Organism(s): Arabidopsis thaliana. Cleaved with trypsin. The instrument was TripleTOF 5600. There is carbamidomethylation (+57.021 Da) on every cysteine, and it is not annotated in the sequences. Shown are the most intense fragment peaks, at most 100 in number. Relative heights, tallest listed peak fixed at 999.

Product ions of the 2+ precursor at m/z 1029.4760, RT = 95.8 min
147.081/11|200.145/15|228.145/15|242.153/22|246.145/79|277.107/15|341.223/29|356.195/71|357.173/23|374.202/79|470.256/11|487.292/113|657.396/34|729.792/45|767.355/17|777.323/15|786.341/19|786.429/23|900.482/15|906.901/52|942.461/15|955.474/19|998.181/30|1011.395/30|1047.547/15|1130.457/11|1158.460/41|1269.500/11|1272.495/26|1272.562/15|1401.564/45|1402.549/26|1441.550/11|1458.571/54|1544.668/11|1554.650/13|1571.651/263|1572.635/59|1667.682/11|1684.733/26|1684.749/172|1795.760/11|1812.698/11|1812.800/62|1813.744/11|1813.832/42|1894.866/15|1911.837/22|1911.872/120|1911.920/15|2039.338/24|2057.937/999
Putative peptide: DATEVNHEDFNEGIIQVQ
Est. probability: 99%
Chemical formula: C87H132N24O34
Error: +1.8 ppm
Intensity explained: 83%
Bond coverage: 9 of 17
Termini: one end was not made by the enzyme
Order taken from the database: D1-D9
Peak assignments:
246.145 y2
356.195 y3-H2O
357.173 y3-NH3
374.202 y3
470.256 y4-NH3
487.292 y4
657.396 y6
729.792 b13(2+)
777.323 b14-H2O(2+)
786.341 b14(2+)
786.429 y7
900.482 y8
906.901 b16(2+)
1011.395 b9
1047.547 y9
1158.460 b10
1272.495 b11
1401.564 b12
1441.550 b13-NH3
1458.571 b13
1554.650 b14-NH3
1571.651 b14
1684.749 b15
1795.760 b16-NH3
1812.800 b16
1894.866 b17-NH3
1911.872 b17
2057.937 p